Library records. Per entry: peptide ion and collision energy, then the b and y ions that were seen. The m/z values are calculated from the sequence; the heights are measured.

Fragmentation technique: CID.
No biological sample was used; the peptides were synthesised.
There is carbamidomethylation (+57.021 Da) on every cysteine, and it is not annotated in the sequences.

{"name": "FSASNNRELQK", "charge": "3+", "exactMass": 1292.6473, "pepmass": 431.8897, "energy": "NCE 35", "MZ": [194.631,235.108,306.145,337.203,388.255,394.225,451.246,494.762,510.249,530.281,573.797,574.278], "I": [20,130,10,30,20,20,30,310,20,999,869,599], "ion": ["y3++","b2","b3","y5++","y3","y6++","y7++","y8++","b9++","y9++","y10++","b10++"]}

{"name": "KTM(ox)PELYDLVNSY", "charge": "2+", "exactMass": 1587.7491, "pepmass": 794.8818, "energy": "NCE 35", "MZ": [269.113,377.185,383.156,482.225,497.731,554.273,595.309,603.281,660.829,704.345,710.336,716.365,873.399,879.428,986.483,994.455,1107.539,1206.608,1212.578,1320.650], "I": [60,60,190,230,20,60,400,130,160,999,100,250,170,290,50,140,290,849,120,190], "ion": ["y2","b3","y3","y4","b8++","b9++","y5","b5","b11++","b12++","y6","b6","y7","b7","y8","b8","b9","b10","y10","b11"]}

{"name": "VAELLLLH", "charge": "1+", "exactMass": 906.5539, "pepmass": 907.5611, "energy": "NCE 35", "MZ": [269.161,382.245,413.239,495.329,526.324,608.413,639.408,737.456,752.492], "I": [30,100,90,70,280,120,999,60,549], "ion": ["y2","y3","b4","y4","b5","y5","b6","y6","b7"]}

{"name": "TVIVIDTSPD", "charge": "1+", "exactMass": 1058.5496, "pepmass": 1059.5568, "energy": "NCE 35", "MZ": [413.276,526.360,641.387,647.288,742.435,746.357,829.467,859.441], "I": [30,40,60,50,140,30,999,20], "ion": ["b4","b5","b6","y6","b7","y7","b8","y8"]}

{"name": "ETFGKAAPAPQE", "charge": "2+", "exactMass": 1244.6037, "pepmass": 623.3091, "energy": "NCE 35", "MZ": [276.119,373.172,378.166,406.219,434.730,435.187,437.227,444.209,485.753,508.264,541.262,549.783,558.788,563.282,612.299,634.320,683.336,705.357,802.409,811.431,868.452,873.446,970.499,1015.521,1098.558], "I": [50,529,20,30,40,20,10,70,70,160,999,509,140,60,110,40,130,430,30,20,50,420,90,50,70], "ion": ["y2","y3","b3","y8++","y9++","b4","b9++","y4","b10++","y10++","y5","b11++","y11++","b5","y6","b6","y7","b7","b8","y8","y9","b9","b10","y10","b11"]}

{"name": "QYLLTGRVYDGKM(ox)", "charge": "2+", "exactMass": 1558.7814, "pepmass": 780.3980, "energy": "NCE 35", "MZ": [294.148,351.170,405.213,466.197,471.229,518.297,521.753,578.295,605.317,619.345,629.260,633.828,634.837,676.366,697.875,716.369,728.328,832.468,931.536,941.451,1042.499,1094.599,1155.583,1209.626,1266.648,1268.667,1394.743], "I": [42,416,333,166,125,624,83,83,125,83,250,333,333,83,999,958,208,125,166,208,250,166,208,874,375,125,208], "ion": ["y2","y3","b3","y4","y8++","b4","y9++","y10++","b10++","b5","y5","b11++","y11++","b6","b12++","y12++","y6","b7","b8","y8","y9","b9","y10","b10","b11","y11","b12"]}

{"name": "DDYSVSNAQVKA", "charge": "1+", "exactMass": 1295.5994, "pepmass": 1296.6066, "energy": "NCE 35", "MZ": [445.277,481.157,516.314,580.225,630.357,667.257,717.389,781.300,816.457,852.337,903.489,980.396,1066.553,1079.464,1181.580,1207.559], "I": [70,30,80,40,70,30,270,30,100,340,110,120,999,270,539,70], "ion": ["y4","b4","y5","b5","y6","b6","y7","b7","y8","b8","y9","b9","y10","b10","y11","b11"]}

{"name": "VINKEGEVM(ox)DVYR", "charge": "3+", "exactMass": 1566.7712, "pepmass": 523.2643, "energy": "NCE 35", "MZ": [213.160,338.182,350.160,399.694,435.240,437.251,508.758,552.278,557.248,615.805,621.295,678.317,699.313,734.859,770.404,869.473], "I": [50,20,40,30,20,20,40,70,10,10,20,999,60,90,40,20], "ion": ["b2","y2","y5++","y6++","b8++","y3","b9++","y4","y9++","b11++","y10++","y11++","y5","y12++","b7","b8"]}

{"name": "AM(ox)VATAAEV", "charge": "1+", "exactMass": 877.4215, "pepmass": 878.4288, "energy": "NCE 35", "MZ": [318.148,389.185,490.233,561.270,632.307,660.356,761.350,807.392], "I": [20,20,90,220,310,80,999,10], "ion": ["b3","b4","b5","b6","b7","y7","b8","y8"]}

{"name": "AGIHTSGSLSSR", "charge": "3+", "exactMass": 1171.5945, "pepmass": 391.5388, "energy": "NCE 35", "MZ": [129.066,175.119,231.637,262.151,275.153,284.148,303.664,312.659,347.180,349.183,356.175,412.717,456.233,462.267,466.233,522.775,549.299,551.286,567.289,606.321,624.310,693.353,711.342,824.426], "I": [20,50,150,140,60,10,90,20,140,999,120,160,60,190,110,90,30,80,20,30,50,80,190,20], "ion": ["b2","y1","y4++","y2","y5++","b6++","y6++","b7++","y7++","y3","b8++","b9++","b10++","y4","y9++","y10++","y5","y11++","b6","y6","b7","y7","b8","b9"]}